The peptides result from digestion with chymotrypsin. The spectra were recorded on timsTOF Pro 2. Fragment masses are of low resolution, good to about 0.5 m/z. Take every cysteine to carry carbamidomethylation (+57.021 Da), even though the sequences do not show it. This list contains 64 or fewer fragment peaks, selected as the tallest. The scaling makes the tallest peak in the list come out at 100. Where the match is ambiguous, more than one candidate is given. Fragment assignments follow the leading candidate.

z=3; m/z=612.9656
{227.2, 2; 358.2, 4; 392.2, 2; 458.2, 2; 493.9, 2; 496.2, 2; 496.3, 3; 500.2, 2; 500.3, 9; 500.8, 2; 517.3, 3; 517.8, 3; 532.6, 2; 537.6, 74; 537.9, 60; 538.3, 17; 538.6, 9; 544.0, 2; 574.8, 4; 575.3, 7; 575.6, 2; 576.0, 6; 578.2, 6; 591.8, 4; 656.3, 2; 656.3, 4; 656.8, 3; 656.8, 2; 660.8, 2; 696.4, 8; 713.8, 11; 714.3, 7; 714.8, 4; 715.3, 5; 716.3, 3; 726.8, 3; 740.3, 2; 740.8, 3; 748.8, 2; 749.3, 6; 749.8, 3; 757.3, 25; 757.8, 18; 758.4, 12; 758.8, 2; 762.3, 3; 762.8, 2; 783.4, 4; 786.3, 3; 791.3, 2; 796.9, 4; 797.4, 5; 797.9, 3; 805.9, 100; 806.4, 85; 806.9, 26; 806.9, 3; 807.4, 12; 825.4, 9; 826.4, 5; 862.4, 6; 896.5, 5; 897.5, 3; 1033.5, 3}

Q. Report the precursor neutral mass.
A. Taking the proton mass 1.00728 off the m/z and then multiplying by 3 gives 1835.875 Da.

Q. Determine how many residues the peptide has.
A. Residue count: 16.

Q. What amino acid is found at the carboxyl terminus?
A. It is leucine or isoleucine (L/I).

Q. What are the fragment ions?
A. y4 (496.3); y6 +AE (696.4); y7 +E (825.4); y8 +A (896.5); y9 +H (1033.5); y9^2 (517.3); y10^2 +D (574.8); y11^2 +Y (656.3); y12^2 +D (713.8); y13^2 +S (757.3); y14^2 +P (805.9); y14^3 (537.6); y15^2 +L (862.4); b2 +IL (227.2); y7 isotope (826.4); y8 isotope (897.5)

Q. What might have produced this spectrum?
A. ILPSDYDHAEAEARHL - 99%

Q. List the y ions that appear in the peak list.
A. y4, y6, y7, y8, y9, y10, y11, y12, y13, y14 and y15.

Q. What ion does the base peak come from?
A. Assignment for m/z 805.9: y14^2, i.e. the last 14 residues (PSDYDHAEAEARHL), charge 2+.

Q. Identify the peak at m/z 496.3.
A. m/z 496.3 is due to y4, that is, the last 4 residues (ARHL), charge 1+.

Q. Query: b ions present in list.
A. b2.